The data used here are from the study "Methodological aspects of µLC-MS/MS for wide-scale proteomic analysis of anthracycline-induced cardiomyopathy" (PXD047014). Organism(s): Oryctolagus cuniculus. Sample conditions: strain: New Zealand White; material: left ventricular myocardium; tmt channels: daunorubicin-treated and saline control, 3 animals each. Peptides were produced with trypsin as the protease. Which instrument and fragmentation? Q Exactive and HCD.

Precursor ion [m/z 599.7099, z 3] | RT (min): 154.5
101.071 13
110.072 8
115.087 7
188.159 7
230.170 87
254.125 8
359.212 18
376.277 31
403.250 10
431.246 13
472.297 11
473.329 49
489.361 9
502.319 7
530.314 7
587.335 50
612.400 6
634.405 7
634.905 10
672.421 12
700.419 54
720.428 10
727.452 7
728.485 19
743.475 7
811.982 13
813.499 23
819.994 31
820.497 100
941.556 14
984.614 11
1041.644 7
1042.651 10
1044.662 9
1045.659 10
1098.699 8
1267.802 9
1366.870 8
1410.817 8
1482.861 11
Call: [+229.1629]-GGSVGLIQLNRPK[+229.1629] (99%)
Mods: a TMT 6/10/11-plex tag on the N-terminus and a TMT 6/10/11-plex tag on K13 | Molecular formula: C74[13C]8H143N21[15N]2O21 | Monoisotopic mass: 1796.1038 Da | Mass error: +2.3 ppm | Explained intensity: 59% | Backbone bonds with an ion: 10 of 12 | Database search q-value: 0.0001 | Source protein: Enoyl-CoA hydratase, mitochondrial (ECHS1, G1SDD0) | Protein's organism: Oryctolagus cuniculus | Neutral mass: 1796.108 Da
Matched peaks:
101.071	imm Q
230.170	whole tag
376.277	y1
403.250	a3
431.246	b3
473.329	y2
502.319	a4
530.314	b4
587.335	b5
612.400	y3-NH3
634.405	y9++
634.905	y9++ isotope
672.421	a6
700.419	b6
727.452	y11++
743.475	y4
813.499	b7
941.556	b8
984.614	y6
1267.802	y9
1366.870	y10